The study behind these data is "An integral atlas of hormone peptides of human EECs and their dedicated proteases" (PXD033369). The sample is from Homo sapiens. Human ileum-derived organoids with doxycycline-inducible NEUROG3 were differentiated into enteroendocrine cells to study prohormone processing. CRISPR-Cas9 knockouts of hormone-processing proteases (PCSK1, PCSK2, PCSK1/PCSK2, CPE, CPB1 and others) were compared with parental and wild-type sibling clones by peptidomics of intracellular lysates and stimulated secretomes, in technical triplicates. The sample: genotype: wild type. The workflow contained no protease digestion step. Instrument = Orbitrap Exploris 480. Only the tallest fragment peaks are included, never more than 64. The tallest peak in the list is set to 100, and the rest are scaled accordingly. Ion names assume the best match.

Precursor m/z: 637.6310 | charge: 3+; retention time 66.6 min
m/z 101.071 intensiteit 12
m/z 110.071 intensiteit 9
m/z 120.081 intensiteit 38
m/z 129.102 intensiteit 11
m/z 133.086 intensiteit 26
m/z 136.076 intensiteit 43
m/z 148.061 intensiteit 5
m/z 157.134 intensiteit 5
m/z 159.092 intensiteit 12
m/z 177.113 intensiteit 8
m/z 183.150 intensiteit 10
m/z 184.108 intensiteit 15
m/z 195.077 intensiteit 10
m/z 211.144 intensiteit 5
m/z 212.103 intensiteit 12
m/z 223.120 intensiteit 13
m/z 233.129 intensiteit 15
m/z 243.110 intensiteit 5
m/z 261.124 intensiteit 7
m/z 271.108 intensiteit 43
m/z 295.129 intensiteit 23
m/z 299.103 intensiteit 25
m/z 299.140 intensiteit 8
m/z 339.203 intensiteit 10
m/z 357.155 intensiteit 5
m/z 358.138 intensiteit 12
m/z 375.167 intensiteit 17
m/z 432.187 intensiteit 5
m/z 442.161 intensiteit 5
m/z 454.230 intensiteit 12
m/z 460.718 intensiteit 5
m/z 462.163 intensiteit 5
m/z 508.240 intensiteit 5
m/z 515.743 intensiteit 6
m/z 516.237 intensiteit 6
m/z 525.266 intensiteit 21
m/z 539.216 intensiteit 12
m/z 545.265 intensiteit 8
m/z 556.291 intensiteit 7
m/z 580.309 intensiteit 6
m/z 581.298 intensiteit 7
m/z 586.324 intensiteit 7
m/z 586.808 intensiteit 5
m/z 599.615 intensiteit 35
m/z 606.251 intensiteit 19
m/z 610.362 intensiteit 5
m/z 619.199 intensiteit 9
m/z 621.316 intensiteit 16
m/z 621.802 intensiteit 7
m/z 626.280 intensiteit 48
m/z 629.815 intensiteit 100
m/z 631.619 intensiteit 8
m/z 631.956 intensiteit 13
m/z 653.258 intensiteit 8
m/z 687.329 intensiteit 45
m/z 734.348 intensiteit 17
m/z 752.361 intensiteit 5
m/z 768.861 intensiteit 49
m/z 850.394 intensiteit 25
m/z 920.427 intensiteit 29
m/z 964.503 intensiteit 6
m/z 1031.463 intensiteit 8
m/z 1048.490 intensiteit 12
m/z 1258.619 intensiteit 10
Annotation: 629.815 y10++; 768.861 y12++; 687.329 y11++; 136.076 immonium Y; 120.081 immonium F; 599.615 y14+++; 920.427 y7; 850.394 y13++; 295.129 y2; 606.251 y5; 375.167 b3; 734.348 y6; 184.108 a2; 233.129 internal PY-CO; 631.956 precursor-NH3+++; 101.071 immonium Q; 358.138 b3-NH3; 212.103 b2; 539.216 internal PYYD; 1048.490 y8; 159.092 immonium W; 454.230 internal DPLQ; 195.077 b2-NH3; 183.150 internal PL-CO; 339.203 internal PLQ; 1258.619 y10; 110.071 immonium H; 653.258 b5; 631.619 precursor-H2O+++; 1031.463 y8-NH3; 261.124 internal PY; 516.237 y8-NH3++; 515.743 y8-H2O++; 432.187 y3; 460.718 y7++; 357.155 b3-H2O; 211.144 internal PL; 148.061 y1; 442.161 internal YYD
Candidate: NPYYDPLQWKSSHFE
Probability correct: 99%
Modified residues: none
Formula: C90H119N21O26
Theoretical neutral mass: 1909.8635 Da
Mass error: +4.0 ppm
Bonds covered: 12 of 14
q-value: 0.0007
Source protein: Secretogranin-1 (CHGB, P05060)
Observed mass: 1909.871 Da
Stretches of unproven order: P6-L7